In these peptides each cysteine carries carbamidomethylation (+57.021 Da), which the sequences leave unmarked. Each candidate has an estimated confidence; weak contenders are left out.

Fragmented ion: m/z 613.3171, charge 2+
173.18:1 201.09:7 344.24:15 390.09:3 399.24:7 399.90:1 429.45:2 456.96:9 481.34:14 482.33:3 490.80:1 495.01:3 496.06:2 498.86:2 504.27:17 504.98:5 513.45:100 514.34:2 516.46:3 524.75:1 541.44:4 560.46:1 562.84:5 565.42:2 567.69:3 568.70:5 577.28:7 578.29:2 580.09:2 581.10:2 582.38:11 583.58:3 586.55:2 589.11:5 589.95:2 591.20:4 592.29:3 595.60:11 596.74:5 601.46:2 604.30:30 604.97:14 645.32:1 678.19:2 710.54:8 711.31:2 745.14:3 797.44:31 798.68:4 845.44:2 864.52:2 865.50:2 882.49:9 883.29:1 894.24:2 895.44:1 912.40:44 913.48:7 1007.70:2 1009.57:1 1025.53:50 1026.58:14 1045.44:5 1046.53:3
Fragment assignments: 344.24 -> y2; 481.34 -> y3; 582.38 -> y4; 710.54 -> y5; 797.44 -> y6; 399.24 -> y6(2+); 912.40 -> y7; 456.96 -> y7(2+); 1025.53 -> y8; 513.45 -> y8(2+); 562.84 -> y9(2+); 201.09 -> b2; 882.49 -> b8; 1045.44 -> b9; 565.42 -> y4-NH3; 504.27 -> y8-H2O(2+); 865.50 -> b8-NH3; 604.30 -> parent-H2O(2+); 482.33 -> y3 iso1; 913.48 -> y7 iso1; 1026.58 -> y8 iso1; 1046.53 -> b9 iso1
Hits:
- TVIDSQTHYR(+6.02)	confident
Mods: a heavy SILAC label on R10; Formula: C46[13C]6H82N16O18; Calculated monoisotopic mass: 1224.6194 Da; Mass error: +0.2 ppm; Share of listed intensity explained: 76%; Cleavages seen: 9 of 9; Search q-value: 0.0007; Taxon: Mus musculus; Stretches of unproven order: none

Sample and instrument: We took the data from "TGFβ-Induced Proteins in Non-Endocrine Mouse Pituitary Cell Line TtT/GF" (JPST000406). Species of origin: Mus musculus. The sample: strain: TtT/GF; material: cultured cells; silac mix: vehicle (light) and SB431542 TGFβ receptor I inhibitor (heavy); fraction: fraction 15. Proteolysis was carried out with trypsin. Tandem mass spectra were obtained on LTQ Orbitrap. Low-resolution MS/MS; allow 0.5 m/z on fragment masses.